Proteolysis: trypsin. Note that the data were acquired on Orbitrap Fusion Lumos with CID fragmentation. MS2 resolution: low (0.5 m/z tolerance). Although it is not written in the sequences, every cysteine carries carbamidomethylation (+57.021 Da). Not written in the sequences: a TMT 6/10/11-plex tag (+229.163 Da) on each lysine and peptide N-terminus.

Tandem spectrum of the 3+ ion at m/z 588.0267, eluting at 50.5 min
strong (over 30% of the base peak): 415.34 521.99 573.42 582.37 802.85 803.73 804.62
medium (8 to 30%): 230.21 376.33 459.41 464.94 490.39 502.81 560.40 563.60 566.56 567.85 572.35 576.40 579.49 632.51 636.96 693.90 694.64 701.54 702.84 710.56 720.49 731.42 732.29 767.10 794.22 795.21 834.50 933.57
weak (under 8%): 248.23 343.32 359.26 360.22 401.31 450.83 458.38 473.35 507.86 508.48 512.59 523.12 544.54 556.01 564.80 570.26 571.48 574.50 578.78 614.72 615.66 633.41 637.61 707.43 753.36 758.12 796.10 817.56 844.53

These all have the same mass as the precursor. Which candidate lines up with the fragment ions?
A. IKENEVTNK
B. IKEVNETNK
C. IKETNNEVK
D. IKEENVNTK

Answer: B (IKEVNETNK). Matched b and y ion counts: 8 for A, 13 for B, 9 for C and 7 for D.

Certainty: 99%
Annotation: 343.32: b1; 359.26: y1-17; 376.33: y1; 415.34: b3(2+); 464.94: b4(2+); 473.35: y2-17; 490.39: y2; 521.99: b5(2+); 582.37: p-18(3+); 636.96: b7(2+); 693.90: b8(2+); 701.54: y8-18(2+); 710.56: y8(2+); 720.49: y4; 834.50: y5; 933.57: y6